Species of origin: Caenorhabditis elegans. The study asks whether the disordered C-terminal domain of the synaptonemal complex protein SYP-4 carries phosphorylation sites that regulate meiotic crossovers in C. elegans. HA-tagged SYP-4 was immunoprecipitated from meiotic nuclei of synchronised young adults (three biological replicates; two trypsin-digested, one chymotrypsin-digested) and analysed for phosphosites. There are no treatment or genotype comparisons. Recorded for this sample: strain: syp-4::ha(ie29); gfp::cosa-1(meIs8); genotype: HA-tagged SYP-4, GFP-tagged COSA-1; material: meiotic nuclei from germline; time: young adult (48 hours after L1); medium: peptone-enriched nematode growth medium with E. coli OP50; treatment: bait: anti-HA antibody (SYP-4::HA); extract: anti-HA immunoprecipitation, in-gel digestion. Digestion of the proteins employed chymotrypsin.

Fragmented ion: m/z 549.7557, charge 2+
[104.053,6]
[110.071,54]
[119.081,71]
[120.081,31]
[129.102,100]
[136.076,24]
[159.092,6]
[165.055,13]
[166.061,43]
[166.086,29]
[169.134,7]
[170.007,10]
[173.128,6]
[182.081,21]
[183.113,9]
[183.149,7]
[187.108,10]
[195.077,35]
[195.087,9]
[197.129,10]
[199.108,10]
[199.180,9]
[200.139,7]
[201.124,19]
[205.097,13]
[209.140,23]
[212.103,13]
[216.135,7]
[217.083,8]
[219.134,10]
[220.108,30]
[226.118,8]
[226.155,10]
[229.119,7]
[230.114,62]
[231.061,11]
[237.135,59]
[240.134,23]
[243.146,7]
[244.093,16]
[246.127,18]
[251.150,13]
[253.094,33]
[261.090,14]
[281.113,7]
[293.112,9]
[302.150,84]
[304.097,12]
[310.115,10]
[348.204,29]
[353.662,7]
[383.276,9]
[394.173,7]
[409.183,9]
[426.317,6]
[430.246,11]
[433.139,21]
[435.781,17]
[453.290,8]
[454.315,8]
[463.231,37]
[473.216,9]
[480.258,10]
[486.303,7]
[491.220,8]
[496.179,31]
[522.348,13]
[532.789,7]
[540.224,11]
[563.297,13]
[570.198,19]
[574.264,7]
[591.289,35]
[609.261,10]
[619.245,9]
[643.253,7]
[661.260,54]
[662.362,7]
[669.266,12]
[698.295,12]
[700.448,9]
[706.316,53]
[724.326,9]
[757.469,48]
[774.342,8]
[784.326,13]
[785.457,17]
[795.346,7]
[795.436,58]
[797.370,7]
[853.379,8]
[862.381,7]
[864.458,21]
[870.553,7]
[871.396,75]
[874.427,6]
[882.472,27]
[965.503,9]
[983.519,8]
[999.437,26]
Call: VHGDMEKPW, probability 99%
Monoisotopic mass: 1097.4964 Da | Bond coverage: 7 of 8 | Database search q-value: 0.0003 | From protein: Long-chain-fatty-acid--CoA ligase (acs-18, Q21872) | Organism: Caenorhabditis elegans | Residues the ladder does not order: G3-D4
Assigned peaks: 104.053 = imm(M), 110.071 = imm(H), 159.092 = imm(W), 205.097 = y1, 209.140 = a2, 237.135 = b2, 302.150 = y2, 394.173 = y6-H2O++, 409.183 = b4, 430.246 = y3, 491.220 = y8-H2O++, 540.224 = b5, 669.266 = b6, 797.370 = b7, 862.381 = y7, 999.437 = y8